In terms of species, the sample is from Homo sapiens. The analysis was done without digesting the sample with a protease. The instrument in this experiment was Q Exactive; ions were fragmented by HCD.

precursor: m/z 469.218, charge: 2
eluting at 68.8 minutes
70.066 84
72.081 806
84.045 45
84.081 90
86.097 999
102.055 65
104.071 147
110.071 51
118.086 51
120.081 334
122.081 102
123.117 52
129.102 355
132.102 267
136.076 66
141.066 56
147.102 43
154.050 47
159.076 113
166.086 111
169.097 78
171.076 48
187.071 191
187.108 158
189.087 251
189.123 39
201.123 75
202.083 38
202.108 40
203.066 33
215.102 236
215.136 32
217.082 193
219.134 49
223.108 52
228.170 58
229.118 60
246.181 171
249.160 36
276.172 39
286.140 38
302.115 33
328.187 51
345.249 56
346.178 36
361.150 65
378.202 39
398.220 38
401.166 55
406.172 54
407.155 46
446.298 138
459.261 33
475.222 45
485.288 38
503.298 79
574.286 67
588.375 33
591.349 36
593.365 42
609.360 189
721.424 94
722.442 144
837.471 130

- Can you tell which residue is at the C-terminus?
  The residue is phenylalanine (F).

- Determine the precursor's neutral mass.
  The calculation (m/z − 1.00728) × 2 returns 936.421 Da.

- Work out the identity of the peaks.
    166.086 y1 +F
  223.108 y2 +G
  187.071 b2 +GE
  286.140 b3 +V
  401.166 b4 +D
  406.172 y4-H2O
  407.155 y4-NH3
  159.076 a2
  72.081 immonium V
  84.045 immonium E-H2O
  86.097 immonium L/I
  102.055 immonium E
  120.081 immonium F

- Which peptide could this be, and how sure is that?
  #1 GEVDISNGF (98%)
Probably co-isolated: VDIYTVKV (2+), giving y1 118.086, b2 215.102, y2 246.181, b3 328.187, y3 345.249, y4 446.298, y5 609.360, y6 722.442, y7 837.471